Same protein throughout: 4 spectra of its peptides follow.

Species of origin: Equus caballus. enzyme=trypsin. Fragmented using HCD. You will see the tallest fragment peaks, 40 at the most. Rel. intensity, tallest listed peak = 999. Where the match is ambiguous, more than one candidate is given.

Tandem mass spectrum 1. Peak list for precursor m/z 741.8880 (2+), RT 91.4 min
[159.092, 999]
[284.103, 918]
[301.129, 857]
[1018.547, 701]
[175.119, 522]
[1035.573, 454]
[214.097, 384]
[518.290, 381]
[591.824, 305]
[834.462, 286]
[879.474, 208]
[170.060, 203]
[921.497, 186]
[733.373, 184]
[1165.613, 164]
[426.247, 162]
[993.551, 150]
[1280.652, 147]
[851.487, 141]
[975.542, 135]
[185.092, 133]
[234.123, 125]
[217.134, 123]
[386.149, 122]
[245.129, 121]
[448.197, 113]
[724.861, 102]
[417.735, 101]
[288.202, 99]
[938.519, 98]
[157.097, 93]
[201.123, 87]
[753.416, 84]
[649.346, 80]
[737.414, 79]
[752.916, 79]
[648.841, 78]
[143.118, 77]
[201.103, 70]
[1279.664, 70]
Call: WNFPSPFYRLR
ID confidence: confident, 99%
Assigned peaks: 157.097 -> int. PS-CO, 159.092 -> immonium W, 175.119 -> y1, 185.092 -> int. PS, 217.134 -> int. FP-CO, 245.129 -> int. FP, 284.103 -> b2-NH3, 288.202 -> y2, 301.129 -> b2, 417.735 -> y6-NH3++, 426.247 -> y6++, 448.197 -> b3, 518.290 -> y8++, 591.824 -> y9++, 648.841 -> y10++, 649.346 -> y10++ iso1, 733.373 -> precursor-NH3++, 737.414 -> y5-NH3, 834.462 -> y6-NH3, 851.487 -> y6, 921.497 -> y7-NH3, 938.519 -> y7, 1018.547 -> y8-NH3, 1035.573 -> y8, 1165.613 -> y9-NH3, 1279.664 -> y10-NH3

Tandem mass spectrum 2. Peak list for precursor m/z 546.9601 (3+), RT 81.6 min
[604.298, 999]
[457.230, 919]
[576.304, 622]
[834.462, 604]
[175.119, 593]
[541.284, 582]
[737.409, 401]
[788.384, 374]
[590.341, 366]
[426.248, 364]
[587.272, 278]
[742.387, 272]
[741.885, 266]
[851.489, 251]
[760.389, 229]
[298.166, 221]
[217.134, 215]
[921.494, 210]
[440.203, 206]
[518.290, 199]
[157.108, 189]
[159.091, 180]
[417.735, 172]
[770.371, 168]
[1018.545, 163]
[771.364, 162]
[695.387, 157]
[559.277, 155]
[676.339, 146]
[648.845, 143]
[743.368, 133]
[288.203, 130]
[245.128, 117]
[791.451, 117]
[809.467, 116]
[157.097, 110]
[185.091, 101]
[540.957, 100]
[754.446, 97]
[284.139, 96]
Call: RWNFPSPFYRLR
ID confidence: confident, 99%
Assigned peaks: 157.097 -> int. PS-CO, 157.108 -> y1-H2O, 159.091 -> immonium W, 175.119 -> y1, 185.091 -> int. PS, 217.134 -> int. FP-CO, 245.128 -> int. FP, 288.203 -> y2, 417.735 -> y6-NH3++, 426.248 -> y6++, 440.203 -> b3-NH3, 457.230 -> b3, 518.290 -> y8++, 540.957 -> precursor-H2O+++, 541.284 -> precursor-NH3+++, 576.304 -> a4, 587.272 -> b4-NH3, 590.341 -> y4-NH3, 604.298 -> b4, 648.845 -> y10++, 676.339 -> b10++, 737.409 -> y5-NH3, 741.885 -> y11++, 742.387 -> y11++ iso1, 760.389 -> a6, 770.371 -> b6-H2O, 771.364 -> b6-NH3, 788.384 -> b6, 834.462 -> y6-NH3, 851.489 -> y6, 921.494 -> y7-NH3, 1018.545 -> y8-NH3

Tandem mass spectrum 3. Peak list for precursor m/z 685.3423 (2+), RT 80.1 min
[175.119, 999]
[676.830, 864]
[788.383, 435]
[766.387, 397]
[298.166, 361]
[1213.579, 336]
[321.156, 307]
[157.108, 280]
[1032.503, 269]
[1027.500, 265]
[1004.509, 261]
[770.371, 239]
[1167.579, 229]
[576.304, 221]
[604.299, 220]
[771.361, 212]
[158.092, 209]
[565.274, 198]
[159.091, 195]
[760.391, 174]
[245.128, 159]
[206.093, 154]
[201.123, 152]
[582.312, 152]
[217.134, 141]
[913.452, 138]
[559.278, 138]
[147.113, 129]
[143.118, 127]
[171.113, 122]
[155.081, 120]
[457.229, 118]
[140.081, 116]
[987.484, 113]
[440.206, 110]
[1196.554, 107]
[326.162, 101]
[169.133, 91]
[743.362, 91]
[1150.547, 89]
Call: RWNFPSPFYR
ID confidence: confident, 99%
Assigned peaks: 157.108 -> y1-H2O, 158.092 -> y1-NH3, 159.091 -> immonium W, 175.119 -> y1, 217.134 -> int. FP-CO, 245.128 -> int. FP, 321.156 -> y2-NH3, 326.162 -> b2-NH3, 440.206 -> b3-NH3, 457.229 -> b3, 565.274 -> y4-NH3, 576.304 -> a4, 604.299 -> b4, 676.830 -> precursor-NH3++, 760.391 -> a6, 766.387 -> y6, 770.371 -> b6-H2O, 771.361 -> b6-NH3, 788.383 -> b6, 913.452 -> y7, 1004.509 -> a8, 1027.500 -> y8, 1032.503 -> b8, 1196.554 -> y9-NH3, 1213.579 -> y9

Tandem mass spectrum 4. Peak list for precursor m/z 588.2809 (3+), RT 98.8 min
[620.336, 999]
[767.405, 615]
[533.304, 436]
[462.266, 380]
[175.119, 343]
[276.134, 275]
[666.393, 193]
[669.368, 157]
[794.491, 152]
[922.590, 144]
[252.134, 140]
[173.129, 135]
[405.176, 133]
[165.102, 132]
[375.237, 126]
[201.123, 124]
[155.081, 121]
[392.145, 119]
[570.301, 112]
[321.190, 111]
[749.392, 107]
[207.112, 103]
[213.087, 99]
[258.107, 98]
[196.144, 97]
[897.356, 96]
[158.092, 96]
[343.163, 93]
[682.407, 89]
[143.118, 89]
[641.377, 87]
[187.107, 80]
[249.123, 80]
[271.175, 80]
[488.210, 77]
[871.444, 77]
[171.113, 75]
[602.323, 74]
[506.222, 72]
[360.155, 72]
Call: FQETFEDVFSASSLR
ID confidence: confident, 99%
Assigned peaks: 158.092 -> y1-NH3, 173.129 -> int. SL-CO, 175.119 -> y1, 201.123 -> int. SL, 249.123 -> int. TF, 258.107 -> int. QE, 271.175 -> y2-NH3, 276.134 -> b2, 375.237 -> y3, 392.145 -> int. FED, 405.176 -> b3, 462.266 -> y4, 488.210 -> b4-H2O, 506.222 -> b4, 533.304 -> y5, 602.323 -> y6-H2O, 620.336 -> y6, 749.392 -> y7-H2O, 767.405 -> y7, 897.356 -> b7

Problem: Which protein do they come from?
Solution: Tartrate-resistant acid phosphatase type 5 (ACP5, F6WFF6).

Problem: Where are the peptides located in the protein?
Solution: FQETFEDVFSASSLR (86-100), RWNFPSPFYR (129-138), RWNFPSPFYRLR (129-140), WNFPSPFYRLR (130-140).

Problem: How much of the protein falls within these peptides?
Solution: 27 of 335 residues covered (8%).